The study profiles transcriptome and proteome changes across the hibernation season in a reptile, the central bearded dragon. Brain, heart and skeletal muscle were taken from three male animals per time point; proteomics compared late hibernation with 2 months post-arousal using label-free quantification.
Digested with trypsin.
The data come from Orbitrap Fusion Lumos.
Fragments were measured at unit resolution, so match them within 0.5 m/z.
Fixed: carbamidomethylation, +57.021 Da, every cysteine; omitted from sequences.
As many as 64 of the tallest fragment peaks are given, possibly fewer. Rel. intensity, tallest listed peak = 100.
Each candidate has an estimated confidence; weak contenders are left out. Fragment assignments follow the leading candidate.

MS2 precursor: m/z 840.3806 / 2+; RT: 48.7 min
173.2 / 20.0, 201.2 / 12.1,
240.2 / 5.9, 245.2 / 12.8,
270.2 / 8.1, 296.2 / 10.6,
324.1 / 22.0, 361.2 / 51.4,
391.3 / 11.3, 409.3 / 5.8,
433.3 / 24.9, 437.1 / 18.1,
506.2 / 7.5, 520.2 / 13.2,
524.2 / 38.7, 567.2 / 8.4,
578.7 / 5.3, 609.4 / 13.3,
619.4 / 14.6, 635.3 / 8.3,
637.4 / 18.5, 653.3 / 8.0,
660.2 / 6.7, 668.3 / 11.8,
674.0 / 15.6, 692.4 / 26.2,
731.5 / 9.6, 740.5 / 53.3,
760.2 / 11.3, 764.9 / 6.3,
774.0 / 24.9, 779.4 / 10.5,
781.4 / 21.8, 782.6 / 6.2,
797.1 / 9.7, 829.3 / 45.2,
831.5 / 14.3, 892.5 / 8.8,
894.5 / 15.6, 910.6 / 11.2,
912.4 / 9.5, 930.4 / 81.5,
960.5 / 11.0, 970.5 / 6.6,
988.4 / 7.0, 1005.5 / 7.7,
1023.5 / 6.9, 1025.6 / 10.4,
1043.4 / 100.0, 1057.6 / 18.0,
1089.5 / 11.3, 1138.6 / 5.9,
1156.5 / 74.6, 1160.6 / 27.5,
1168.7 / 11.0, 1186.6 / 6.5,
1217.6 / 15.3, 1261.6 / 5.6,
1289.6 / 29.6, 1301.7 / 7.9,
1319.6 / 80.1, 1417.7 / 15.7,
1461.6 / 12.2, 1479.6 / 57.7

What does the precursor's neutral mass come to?
The m/z less the proton mass (1.00728), all multiplied by 2, is 1678.747 Da.

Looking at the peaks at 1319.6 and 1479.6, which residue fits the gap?
That is a gap of 160.0, so it matches cysteine (C) with carbamidomethylation (residue mass 160.0).

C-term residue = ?
Aspartate, i.e. D.

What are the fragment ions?
173.2 = a2, 201.2 = b2, 245.2 = y2-H2O, 361.2 = b3, 391.3 = y3, 506.2 = b4-H2O, 520.2 = y4, 524.2 = b4, 578.7 = y10(2+), 609.4 = a5, 619.4 = b5-H2O, 635.3 = y5, 637.4 = b5, 660.2 = y11(2+), 692.4 = y6, 731.5 = y12-H2O(2+), 740.5 = y12(2+), 764.9 = b13-H2O(2+), 774.0 = b13(2+), 797.1 = y13(2+), 829.3 = y7, 831.5 = parent-H2O(2+), 912.4 = y8-H2O, 930.4 = y8, 960.5 = a8, 970.5 = b8-H2O, 988.4 = b8, 1043.4 = y9, 1138.6 = y10-H2O, 1156.5 = y10, 1160.6 = b10, 1261.6 = a11, 1289.6 = b11, 1301.7 = y11-H2O, 1319.6 = y11, 1417.7 = b12, 1461.6 = y12-H2O, 1479.6 = y12

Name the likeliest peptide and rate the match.
SLCYIITHGDEKED
Est. probability: 99%

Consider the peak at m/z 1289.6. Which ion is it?
The ion b11 accounts for m/z 1289.6: the first 11 residues (SLCYIITHGDE), charge 1+.

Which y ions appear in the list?
y3, y4, y5, y6, y7, y8, y9, y10, y11, y12 and y13.

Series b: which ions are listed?
b2, b3, b4, b5, b8, b10, b11, b12 and b13.

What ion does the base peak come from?
The ion y9 accounts for m/z 1043.4: the last 9 residues (ITHGDEKED), charge 1+.